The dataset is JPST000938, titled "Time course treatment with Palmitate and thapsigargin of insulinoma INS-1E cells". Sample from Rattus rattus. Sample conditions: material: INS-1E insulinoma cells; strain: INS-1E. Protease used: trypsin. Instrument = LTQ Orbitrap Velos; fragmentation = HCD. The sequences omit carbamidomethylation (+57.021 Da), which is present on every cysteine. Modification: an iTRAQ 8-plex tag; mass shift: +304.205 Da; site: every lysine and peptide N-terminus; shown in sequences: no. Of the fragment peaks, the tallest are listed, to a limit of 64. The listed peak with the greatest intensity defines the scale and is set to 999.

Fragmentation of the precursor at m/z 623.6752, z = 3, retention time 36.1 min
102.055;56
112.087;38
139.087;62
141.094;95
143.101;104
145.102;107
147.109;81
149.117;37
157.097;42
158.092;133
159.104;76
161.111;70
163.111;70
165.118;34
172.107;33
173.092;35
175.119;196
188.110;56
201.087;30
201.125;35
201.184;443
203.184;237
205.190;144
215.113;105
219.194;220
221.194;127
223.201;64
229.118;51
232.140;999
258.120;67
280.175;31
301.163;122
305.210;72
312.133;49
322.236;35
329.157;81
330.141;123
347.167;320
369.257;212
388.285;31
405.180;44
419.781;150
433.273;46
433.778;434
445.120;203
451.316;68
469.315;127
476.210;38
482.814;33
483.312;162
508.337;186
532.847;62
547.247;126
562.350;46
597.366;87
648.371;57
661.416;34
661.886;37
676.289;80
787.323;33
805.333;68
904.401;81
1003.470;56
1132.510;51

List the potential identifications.
KEVVEEAEN(+0.98)GR, 0.99

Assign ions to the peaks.
232.140 -> y2, 433.778 -> b2^2+, 347.167 -> y3, 369.257 -> b1^2+, 175.119 -> y1, 483.312 -> b3^2+, 158.092 -> y1-NH3, 547.247 -> y5, 330.141 -> y3-NH3, 215.113 -> y2-NH3, 597.366 -> b5^2+, 904.401 -> y8, 329.157 -> y3-H2O, 676.289 -> y6, 305.210 -> tag ion, 805.333 -> y7, 532.847 -> b4^2+, 1003.470 -> y9, 102.055 -> imm. E, 1132.510 -> y10, 229.118 -> int. EV, 112.087 -> imm. R-NH3, 476.210 -> y4, 661.886 -> b6^2+, 173.092 -> int. EA-CO, 201.125 -> int. EV-CO, 787.323 -> y7-H2O, 201.087 -> int. EA

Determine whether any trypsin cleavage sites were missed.
n = 1; after K1.

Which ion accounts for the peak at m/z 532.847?
The ion b4^2+ accounts for m/z 532.847: the first 4 residues (KEVV), charge 2+.

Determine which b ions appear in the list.
b1, b2, b3, b4, b5 and b6.

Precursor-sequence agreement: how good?
Error -3.4 ppm vs. calculated m/z 623.6773.